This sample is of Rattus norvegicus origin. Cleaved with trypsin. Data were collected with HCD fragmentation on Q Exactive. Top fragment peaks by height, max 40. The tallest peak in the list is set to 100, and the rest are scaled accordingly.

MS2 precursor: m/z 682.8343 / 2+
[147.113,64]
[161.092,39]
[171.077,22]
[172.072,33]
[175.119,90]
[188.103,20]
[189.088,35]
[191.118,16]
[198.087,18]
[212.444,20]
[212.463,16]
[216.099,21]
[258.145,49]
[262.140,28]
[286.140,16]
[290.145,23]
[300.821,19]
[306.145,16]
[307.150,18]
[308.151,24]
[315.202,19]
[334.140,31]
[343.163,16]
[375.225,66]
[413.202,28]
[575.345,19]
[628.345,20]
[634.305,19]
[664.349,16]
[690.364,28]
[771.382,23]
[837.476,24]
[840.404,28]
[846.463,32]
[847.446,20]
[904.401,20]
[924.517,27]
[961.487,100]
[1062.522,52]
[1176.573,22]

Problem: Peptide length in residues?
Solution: A total of 13 residues.

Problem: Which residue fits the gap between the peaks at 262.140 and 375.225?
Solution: The gap amounts to 113.085; the matching residue is leucine or isoleucine (L/I) at residue mass 113.084.

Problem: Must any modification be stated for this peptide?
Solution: Modified: yes (deamidation on N5).

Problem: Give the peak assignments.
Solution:
- 147.11: y1
- 262.14: y2
- 375.23: y3
- 575.35: y5
- 690.36: y6
- 846.46: y8
- 961.49: y9
- 1062.52: y10
- 1176.57: y11
- 189.09: b2
- 171.08: b2-H2O
- 161.09: a2
- 188.10: NT-CO internal
- 198.09: NT-H2O internal
- 216.10: NT internal

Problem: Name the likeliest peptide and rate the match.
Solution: TSNTN(+0.98)GVDTVLDK
Confidence: good

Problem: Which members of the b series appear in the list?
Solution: b2.

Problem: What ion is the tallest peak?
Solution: That peak, m/z 961.487, is y9: the last 9 residues (NGVDTVLDK), charge 1+.

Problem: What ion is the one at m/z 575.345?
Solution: The ion y5 accounts for m/z 575.345: the last 5 residues (TVLDK), charge 1+.